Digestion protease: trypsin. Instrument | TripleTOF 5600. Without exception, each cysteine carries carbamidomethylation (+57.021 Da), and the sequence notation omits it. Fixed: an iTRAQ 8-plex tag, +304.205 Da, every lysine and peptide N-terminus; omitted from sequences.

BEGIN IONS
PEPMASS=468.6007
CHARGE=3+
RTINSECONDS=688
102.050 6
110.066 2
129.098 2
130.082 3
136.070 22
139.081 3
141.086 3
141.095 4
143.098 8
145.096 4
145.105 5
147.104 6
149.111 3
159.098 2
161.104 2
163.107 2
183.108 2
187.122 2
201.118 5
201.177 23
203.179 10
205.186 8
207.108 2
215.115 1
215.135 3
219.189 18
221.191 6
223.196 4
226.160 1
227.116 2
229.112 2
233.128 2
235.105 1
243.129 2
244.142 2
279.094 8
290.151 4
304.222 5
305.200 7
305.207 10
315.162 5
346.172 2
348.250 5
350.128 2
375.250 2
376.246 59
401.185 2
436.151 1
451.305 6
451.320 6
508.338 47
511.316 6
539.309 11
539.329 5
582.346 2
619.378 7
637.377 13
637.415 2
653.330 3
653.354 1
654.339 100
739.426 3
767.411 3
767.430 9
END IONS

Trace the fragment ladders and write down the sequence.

Precursor m/z = 468.6007, charge = 3+, neutral mass = 1402.780 Da.

Start at 19.018 (water plus a proton) and follow the y series from the C-terminus:
y1 451.320: +432.302 = K(+304.21)
y2 508.338: +57.018 = G
y3 637.377: +129.039 = E
MH+ exceeds the last y ion by 766.41, corresponding to a stretch of undetermined residues

Beginning at a proton (1.007), read the b ions from the N-terminus:
b1 376.246: +375.239 = A with the terminal +304.21
b2 539.309: +163.063 = Y
b3 654.339: +115.030 = D
b4 767.430: +113.091 = L/I
Step from the final b ion to the whole peptide (MH+ - H2O): 618.35 = a stretch of undetermined residues

So the match is AYDLEGK, and its mass works out to 1402.792 Da. The masses do not tell L from I, so that choice is not read from the ladders.

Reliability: secure, 99%
Interpreted peaks:
226.160	y1^2
279.094	int(YD)
348.250	a1
376.246	b1
451.320	y1
508.338	y2
511.316	a2
539.309	b2
619.378	y3-H2O
637.377	y3
654.339	b3
739.426	a4
767.430	b4